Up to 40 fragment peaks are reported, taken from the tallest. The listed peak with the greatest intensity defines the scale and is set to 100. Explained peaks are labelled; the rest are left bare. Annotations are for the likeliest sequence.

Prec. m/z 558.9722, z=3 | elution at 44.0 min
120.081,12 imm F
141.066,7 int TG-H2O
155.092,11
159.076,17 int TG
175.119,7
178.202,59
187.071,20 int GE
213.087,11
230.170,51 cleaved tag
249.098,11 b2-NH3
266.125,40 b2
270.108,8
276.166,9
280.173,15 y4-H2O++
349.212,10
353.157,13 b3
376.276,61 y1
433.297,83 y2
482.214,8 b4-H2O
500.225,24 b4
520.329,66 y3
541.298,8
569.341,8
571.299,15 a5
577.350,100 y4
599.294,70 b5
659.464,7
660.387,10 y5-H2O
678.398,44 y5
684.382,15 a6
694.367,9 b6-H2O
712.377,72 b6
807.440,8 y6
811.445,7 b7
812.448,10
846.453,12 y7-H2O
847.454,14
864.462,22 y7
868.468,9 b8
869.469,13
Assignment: HQSFVLVGETGSGK[+229.1629] [firm]
Molecular formula: C71[13C]4H120N19[15N]O23 | Error: +0.5 ppm | Share of listed intensity explained: 82% | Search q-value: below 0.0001 | Taxon: Mus musculus | Precursor neutral mass: 1673.895 Da

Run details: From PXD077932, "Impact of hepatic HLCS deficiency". Sampled organism(s): Mus musculus. Conditions of this sample: run type: fraction series; material: liver; genotype: Hlcs floxed; time: 24 h fasted; tmt mix: eGFP-injected control and iCre-injected Hlcs liver knockout; fraction: 16. The protein sample was treated with trypsin for digestion. The spectra come from Orbitrap Fusion Lumos, and fragmentation was by HCD.